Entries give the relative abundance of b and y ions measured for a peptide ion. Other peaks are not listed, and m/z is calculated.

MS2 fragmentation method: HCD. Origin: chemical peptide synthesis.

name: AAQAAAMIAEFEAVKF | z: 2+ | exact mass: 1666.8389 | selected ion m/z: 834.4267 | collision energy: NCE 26
Ion m/z	abundance	annotation
143.08	11	b2
166.09	4	y1
271.14	52	b3
294.18	100	y2
342.18	50	b4
393.25	11	y3
413.21	53	b5
464.29	18	y4
484.25	50	b6
593.33	13	y5
615.29	39	b7
728.38	33	b8
740.40	15	y6
751.89	3	b15++
763.39	9	y14++
799.41	17	b9
869.44	27	y7
928.46	11	b10
940.48	71	y8
1053.56	52	y9
1075.52	9	b11
1184.60	61	y10
1204.57	9	b12
1255.64	69	y11
1275.60	13	b13
1326.68	40	y12
1374.67	10	b14
1397.71	28	y13
$$$$

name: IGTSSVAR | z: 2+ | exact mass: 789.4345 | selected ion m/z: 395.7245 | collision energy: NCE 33
Ion m/z	abundance	annotation
171.11	16	b2
175.12	6	y1
246.16	4	y2
272.16	2	b3
345.22	6	y3
432.26	20	y4
519.29	30	y5
620.34	31	y6
677.36	100	y7
$$$$

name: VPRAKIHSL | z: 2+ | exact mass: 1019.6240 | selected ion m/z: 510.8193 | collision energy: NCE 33
Ion m/z	abundance	annotation
110.07	10	imm. H
132.10	2	y1
219.13	11	y2
235.14	5	y4++
353.23	4	b3
356.19	12	y3
401.76	100	b7++
445.27	37	b8++
461.29	7	y8++
469.28	2	y4
552.36	9	b5
665.45	16	b6
668.41	2	y6
802.50	10	b7
921.56	2	y8
$$$$

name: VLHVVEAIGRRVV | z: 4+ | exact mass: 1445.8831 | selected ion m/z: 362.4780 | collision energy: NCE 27
Ion m/z	abundance	annotation
293.69	2	y5++
350.22	21	b3
385.75	21	y7++
412.25	74	y11+++
443.94	3	b12+++
449.29	6	b4
449.95	37	y12+++
450.27	65	y8++
499.81	51	y9++
548.36	1	b5
549.34	100	y10++
617.87	11	y11++
$$$$

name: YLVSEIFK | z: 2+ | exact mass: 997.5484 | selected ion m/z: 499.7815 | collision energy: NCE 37
Ion m/z	abundance	annotation
147.11	22	y1
277.15	35	b2
294.18	85	y2
376.22	2	b3
407.27	24	y3
536.31	9	y4
623.34	58	y5
722.41	100	y6
835.49	26	y7
$$$$